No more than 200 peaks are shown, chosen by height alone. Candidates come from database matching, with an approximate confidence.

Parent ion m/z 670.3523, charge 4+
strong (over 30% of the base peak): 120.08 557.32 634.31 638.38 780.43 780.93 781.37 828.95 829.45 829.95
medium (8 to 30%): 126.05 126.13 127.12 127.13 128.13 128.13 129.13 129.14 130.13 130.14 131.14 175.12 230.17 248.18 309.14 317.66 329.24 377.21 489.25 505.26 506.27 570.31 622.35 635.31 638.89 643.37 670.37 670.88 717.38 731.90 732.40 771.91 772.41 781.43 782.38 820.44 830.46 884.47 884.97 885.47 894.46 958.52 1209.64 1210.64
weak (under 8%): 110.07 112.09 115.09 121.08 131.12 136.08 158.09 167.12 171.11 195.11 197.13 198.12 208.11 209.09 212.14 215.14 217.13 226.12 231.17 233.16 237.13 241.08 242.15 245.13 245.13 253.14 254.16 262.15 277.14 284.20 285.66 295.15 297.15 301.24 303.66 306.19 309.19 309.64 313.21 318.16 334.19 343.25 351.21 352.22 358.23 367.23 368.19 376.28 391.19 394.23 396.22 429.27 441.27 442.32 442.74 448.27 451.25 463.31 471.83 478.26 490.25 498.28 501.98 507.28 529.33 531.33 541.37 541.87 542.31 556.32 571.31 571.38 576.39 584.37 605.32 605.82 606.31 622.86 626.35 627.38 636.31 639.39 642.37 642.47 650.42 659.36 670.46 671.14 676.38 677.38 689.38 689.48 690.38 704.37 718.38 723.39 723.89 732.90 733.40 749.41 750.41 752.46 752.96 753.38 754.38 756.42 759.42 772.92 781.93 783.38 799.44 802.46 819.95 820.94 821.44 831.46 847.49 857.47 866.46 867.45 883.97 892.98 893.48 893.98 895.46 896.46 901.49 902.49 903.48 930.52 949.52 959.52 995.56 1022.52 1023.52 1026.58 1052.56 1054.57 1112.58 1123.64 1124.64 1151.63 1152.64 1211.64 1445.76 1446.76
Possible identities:
1) (+229.16)-M(+15.99)QEFLQPPPRPPNPQAVPFSR, probability 99%
PTMs: a TMT 6/10/11-plex tag on the N-terminus and oxidation on M1; Monoisotopic mass: 2677.4002 Da; Error: -7.5 ppm; Explained intensity: 72%; Bond coverage: 15 of 20; Source protein: Leiomodin-3 (LMOD3, A0A3Q2I5W3); Location: 451-471; Measured neutral mass: 2677.380 Da
Annotated peaks:
m/z 112.09: R-NH3 immonium
m/z 120.08: F immonium
m/z 121.08: F immonium isotope
m/z 126.13: reporter
m/z 127.12: reporter
m/z 127.13: reporter
m/z 128.13: reporter
m/z 128.13: reporter
m/z 129.13: reporter
m/z 129.14: reporter
m/z 130.13: reporter
m/z 130.14: reporter
m/z 131.14: reporter
m/z 158.09: y1-NH3
m/z 167.12: internal-PP-CO
m/z 171.11: internal-AV
m/z 175.12: y1
m/z 195.11: internal-PP
m/z 197.13: internal-VP
m/z 198.12: internal-QP-CO
m/z 226.12: internal-QP
m/z 230.17: whole tag
m/z 231.17: whole tag isotope
m/z 242.15: internal-LQ
m/z 245.13: y2-NH3
m/z 254.16: internal-PR
m/z 262.15: y2
m/z 297.15: internal-PQA
m/z 351.21: internal-PPR
m/z 352.22: internal-PPR isotope
m/z 377.21: b1
m/z 396.22: internal-PQAV
m/z 441.27: b2-CH4SO
m/z 442.74: y8-NH3^2+
m/z 448.27: internal-PPPR
m/z 451.25: y8^2+
m/z 489.25: y4-NH3
m/z 490.25: y4-NH3 isotope
m/z 505.26: b2
m/z 506.27: y4
m/z 507.28: y4 isotope
m/z 570.31: b3-CH4SO
m/z 571.31: b3-CH4SO isotope
m/z 605.32: y11^2+
m/z 605.82: y11^2+ isotope
m/z 606.31: a3
m/z 634.31: b3
m/z 635.31: b3 isotope
m/z 642.37: internal-PPPRPP
m/z 659.36: internal-PPRPPN
m/z 676.38: y6
m/z 677.38: y6 isotope
m/z 717.38: b4-CH4SO
m/z 718.38: b4-CH4SO isotope
m/z 723.39: y13-NH3^2+
m/z 723.89: y13-NH3^2+ isotope
m/z 731.90: y13^2+
m/z 732.40: y13^2+ isotope
m/z 732.90: y13^2+ 2nd isotope
m/z 733.40: y13^2+ 3rd isotope
m/z 753.38: a4
m/z 754.38: a4 isotope
m/z 771.91: y14-NH3^2+
m/z 772.41: y14-NH3^2+ isotope
m/z 772.92: y14-NH3^2+ 2nd isotope
m/z 780.43: y14^2+
m/z 780.93: y14^2+ isotope
m/z 781.37: b4
m/z 781.43: y14^2+ 2nd isotope
m/z 781.93: y14^2+ 3rd isotope
m/z 782.38: b4 isotope
m/z 783.38: b4 2nd isotope
m/z 819.95: y15-H2O^2+
m/z 820.44: y15-NH3^2+
m/z 820.94: y15-NH3^2+ isotope
m/z 821.44: y15-NH3^2+ 2nd isotope
m/z 828.95: y15^2+
m/z 829.45: y15^2+ isotope
m/z 829.95: y15^2+ 2nd isotope
m/z 830.46: b5-CH4SO
m/z 831.46: b5-CH4SO isotope
m/z 866.46: a5
m/z 883.97: y16-H2O^2+
m/z 884.47: y8-NH3
m/z 885.47: y8-NH3 isotope
m/z 892.98: y16^2+
m/z 893.48: y16^2+ isotope
m/z 893.98: y16^2+ 2nd isotope
m/z 894.46: b5
m/z 895.46: b5 isotope
m/z 896.46: b5 2nd isotope
m/z 901.49: y8
m/z 902.49: y8 isotope
m/z 949.52: y17^2+
m/z 958.52: b6-CH4SO
m/z 959.52: b6-CH4SO isotope
m/z 1022.52: b6
m/z 1023.52: b6 isotope
m/z 1112.58: y10
m/z 1209.64: y11
m/z 1210.64: y11 isotope
m/z 1211.64: y11 2nd isotope
m/z 1445.76: y13-NH3
m/z 1446.76: y13-NH3 isotope

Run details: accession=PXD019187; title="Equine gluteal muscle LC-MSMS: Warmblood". Species: Equus caballus. Proteins were proteolysed with trypsin. Which instrument? Q Exactive HF.